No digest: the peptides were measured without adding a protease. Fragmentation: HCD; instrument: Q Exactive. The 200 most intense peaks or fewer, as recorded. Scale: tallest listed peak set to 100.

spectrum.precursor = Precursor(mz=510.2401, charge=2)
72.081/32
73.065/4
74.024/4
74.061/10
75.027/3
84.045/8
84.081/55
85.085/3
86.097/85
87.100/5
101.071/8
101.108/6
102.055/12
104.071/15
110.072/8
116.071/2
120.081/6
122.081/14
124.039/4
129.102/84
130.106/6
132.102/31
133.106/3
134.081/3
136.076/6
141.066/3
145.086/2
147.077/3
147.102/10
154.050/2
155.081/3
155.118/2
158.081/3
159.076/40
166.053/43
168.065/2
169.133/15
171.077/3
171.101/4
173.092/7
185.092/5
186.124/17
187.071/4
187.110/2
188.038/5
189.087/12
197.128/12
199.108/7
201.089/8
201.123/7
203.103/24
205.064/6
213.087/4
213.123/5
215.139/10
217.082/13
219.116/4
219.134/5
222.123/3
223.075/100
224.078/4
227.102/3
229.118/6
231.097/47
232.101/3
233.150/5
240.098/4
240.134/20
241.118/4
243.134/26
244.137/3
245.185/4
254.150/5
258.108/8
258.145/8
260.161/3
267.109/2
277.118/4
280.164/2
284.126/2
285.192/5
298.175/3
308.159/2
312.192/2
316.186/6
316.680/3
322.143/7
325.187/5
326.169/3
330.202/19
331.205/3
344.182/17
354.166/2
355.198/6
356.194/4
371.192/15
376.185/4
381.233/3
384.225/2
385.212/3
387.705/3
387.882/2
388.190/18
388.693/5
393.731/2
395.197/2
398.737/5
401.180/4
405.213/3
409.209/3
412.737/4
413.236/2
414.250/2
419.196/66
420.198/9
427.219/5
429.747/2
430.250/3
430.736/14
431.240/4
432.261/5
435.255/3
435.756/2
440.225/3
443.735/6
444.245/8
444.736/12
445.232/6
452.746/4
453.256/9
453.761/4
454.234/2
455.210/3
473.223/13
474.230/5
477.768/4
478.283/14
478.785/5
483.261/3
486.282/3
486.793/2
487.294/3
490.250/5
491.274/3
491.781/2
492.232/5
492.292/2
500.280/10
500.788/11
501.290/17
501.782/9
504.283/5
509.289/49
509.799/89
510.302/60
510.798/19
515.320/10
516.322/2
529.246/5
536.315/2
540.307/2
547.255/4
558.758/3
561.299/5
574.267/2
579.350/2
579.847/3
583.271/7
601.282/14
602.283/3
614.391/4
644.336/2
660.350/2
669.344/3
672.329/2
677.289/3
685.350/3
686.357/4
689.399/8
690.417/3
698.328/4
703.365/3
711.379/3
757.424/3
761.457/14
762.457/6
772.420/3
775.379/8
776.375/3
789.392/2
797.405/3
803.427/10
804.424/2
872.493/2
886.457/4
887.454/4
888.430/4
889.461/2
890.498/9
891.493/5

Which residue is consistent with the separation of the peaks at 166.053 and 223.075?
The separation is 57.022, consistent with glycine (G) at residue mass 57.021.

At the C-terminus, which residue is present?
Methionine, symbol M.

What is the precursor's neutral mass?
1018.466 Da. Working: subtract the proton mass 1.00728 from the m/z, then multiply by 2.

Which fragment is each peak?
  166.053 y1
  223.075 y2
  322.143 y3
  419.196 y4
  547.255 y5
  231.097 b2
  344.182 b3
  473.223 b4
  601.282 b5
  797.405 b7
  159.076 y2-CH4SO
  205.064 y2-H2O
  258.145 y3-CH4SO
  355.198 y4-CH4SO
  213.087 b2-H2O
  326.169 b3-H2O
  455.210 b4-H2O
  583.271 b5-H2O
  74.061 a1
  203.103 a2
  316.186 a3
  445.232 a4
  254.150 int(PVG)
  325.187 int(QPV)
  371.192 int(LEQ)
  72.081 imm. V
  84.045 imm. E-H2O
  86.097 imm. L/I
  101.071 imm. Q
  102.055 imm. E
  87.100 imm. L/I M+1
  224.078 y2 M+1
  232.101 b2 M+1
  420.198 y4 M+1
  474.230 b4 M+1
  602.283 b5 M+1

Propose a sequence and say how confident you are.
TELEQPVGM[Oxidation]
P(correct): 99%
Other contenders: n/a

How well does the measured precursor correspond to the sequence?
theoretical_mz=510.2393; error=+1.5 ppm.